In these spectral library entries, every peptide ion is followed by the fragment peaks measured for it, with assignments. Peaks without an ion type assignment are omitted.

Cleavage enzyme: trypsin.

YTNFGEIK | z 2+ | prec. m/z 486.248
120.081:102 [immonium F]
136.076:1000 [immonium Y]
205.098:15 [internal-FG]
216.098:23 [internal-TN]
237.124:178 [a2]
247.109:29 [b2-H2O]
260.197:107 [y2]
265.119:45 [b2]
319.141:21 [internal-NFG]
334.140:55 [internal-FGE]
429.233:22 [y4-NH3]
593.328:120 [y5]
690.346:63 [y6-NH3]
707.372:221 [y6]
808.420:225 [y7]
Match confidence: almost certain, 99%

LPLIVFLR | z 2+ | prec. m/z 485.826
120.081:36 [immonium F]
175.119:100 [y1]
183.149:528 [a2]
211.144:471 [b2]
247.144:13 [internal-VF]
271.176:37 [y2-NH3]
288.203:27 [y2]
324.226:173 [b3]
418.245:37 [y3-NH3]
435.272:152 [y3]
534.340:540 [y4]
647.423:1000 [y5]
760.508:932 [y6]
857.562:652 [y7]
Match confidence: almost certain, 99%

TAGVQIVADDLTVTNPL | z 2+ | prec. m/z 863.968
201.122:22 [internal-TV]
212.104:14 [b3-H2O]
216.098:24 [internal-TN]
229.154:1000 [y2]
242.150:15 [internal-QI]
301.186:50 [a4]
329.184:52 [b4]
343.198:88 [y3]
444.243:31 [y4]
457.242:60 [b5]
552.314:47 [b6-H2O]
570.326:110 [b6]
651.386:44 [b7-H2O]
669.394:100 [b7]
722.411:34 [b8-H2O]
740.431:42 [b8]
838.427:28 [b9-NH3]
855.456:57 [b9]
952.479:22 [b10-H2O]
970.484:101 [b10]
1041.518:21 [y10-NH3]
1065.551:59 [b11-H2O]
1083.567:97 [b11]
1140.579:26 [y11-NH3]
1166.606:148 [b12-H2O]
1184.617:102 [b12]
1283.676:27 [b13]
1366.726:71 [b14-H2O]
Match confidence: almost certain, 99%